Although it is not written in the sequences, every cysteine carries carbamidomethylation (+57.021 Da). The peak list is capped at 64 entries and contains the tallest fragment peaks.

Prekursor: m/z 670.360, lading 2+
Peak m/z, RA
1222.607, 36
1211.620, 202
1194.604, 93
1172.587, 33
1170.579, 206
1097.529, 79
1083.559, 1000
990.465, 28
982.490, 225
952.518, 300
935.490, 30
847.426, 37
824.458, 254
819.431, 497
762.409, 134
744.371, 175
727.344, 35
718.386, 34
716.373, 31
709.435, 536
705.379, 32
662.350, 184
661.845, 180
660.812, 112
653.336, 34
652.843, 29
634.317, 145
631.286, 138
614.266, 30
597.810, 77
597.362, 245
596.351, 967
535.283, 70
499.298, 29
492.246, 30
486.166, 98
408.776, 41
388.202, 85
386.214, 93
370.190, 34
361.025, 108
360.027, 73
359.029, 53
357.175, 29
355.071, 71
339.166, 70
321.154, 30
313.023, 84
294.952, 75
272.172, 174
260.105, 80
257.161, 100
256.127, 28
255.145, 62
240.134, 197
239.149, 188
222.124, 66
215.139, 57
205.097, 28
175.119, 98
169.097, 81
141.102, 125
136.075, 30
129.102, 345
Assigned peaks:
y1: 175.119
b2-H2O: 239.149
b2-NH3: 240.134
y2-NH3: 255.145
b2: 257.161
int(QM): 260.105
y2: 272.172
int(QDI): 357.175
b3-H2O: 370.190
y3: 386.214
b3: 388.202
y4: 499.298
y5: 596.351
b5-NH3: 614.266
b5: 631.286
precursor-NH3^2: 661.845
precursor-NH3^2 isotope: 662.350
y6: 709.435
a6: 716.373
b6-NH3: 727.344
b6: 744.371
y7: 824.458
y8-NH3: 935.490
y8: 952.518
y9: 1083.559
y10: 1211.620
Proposed sequence: KQMQDIPINPR 99%
Modifications: none
Elemental formula: C57H98N18O17S
Intensity explained: 59%
Bond coverage: 10 of 10
Source protein: DNA polymerase iota (POLI, Q9UNA4)
Position in protein: 575-585
Neutral mass: 1338.705 Da
Residues the ladder does not order: none

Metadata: Sampled organism(s): Homo sapiens. Digestion was done with trypsin. Fragmentation: HCD.